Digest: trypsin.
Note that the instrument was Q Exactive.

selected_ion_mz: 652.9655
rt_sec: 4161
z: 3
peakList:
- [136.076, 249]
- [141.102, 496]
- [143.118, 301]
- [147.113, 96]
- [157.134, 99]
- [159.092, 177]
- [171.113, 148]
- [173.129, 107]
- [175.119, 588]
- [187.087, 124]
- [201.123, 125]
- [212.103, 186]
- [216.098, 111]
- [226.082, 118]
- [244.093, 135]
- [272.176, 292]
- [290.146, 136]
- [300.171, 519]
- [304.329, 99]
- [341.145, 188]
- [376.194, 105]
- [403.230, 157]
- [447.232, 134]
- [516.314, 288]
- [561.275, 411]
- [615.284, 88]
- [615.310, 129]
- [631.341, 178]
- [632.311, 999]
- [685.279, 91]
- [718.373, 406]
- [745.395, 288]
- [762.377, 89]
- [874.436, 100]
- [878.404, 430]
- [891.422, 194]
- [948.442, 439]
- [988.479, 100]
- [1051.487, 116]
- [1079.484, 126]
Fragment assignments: y_1 +R at 175.12, y_2 +D at 290.15, y_3 +L at 403.23, y_4 +L at 516.31, y_5 +D at 631.34, y_6 +S at 718.37, y_7 +C[+57.0215] at 878.40, b_2 +VT at 201.12, b_5 +REE at 615.31, b_6 +F at 762.38, b_7 +E at 891.42, b_8 +G at 948.44, b_9 +M at 1079.48, a_2 at 173.13, a_9 at 1051.49
Best candidate: VTREEFEGMC[+57.0215]SDLLDR [0.99]
Modifications: carbamidomethylation on C10
Chemical formula: C80H129N23O30S2
Precursor error: +1.5 ppm
Order taken from the database: V1-T2, R3-E5
Probable co-eluting peptide: IWLDPNETNEIANANSR/3 at m/z 652.99, with b_2 at 300.17, y_3 at 376.19, y_4 at 447.23, y_5 at 561.28, y_6 at 632.31, y_7 at 745.40, y_8 at 874.44, y_9 at 988.48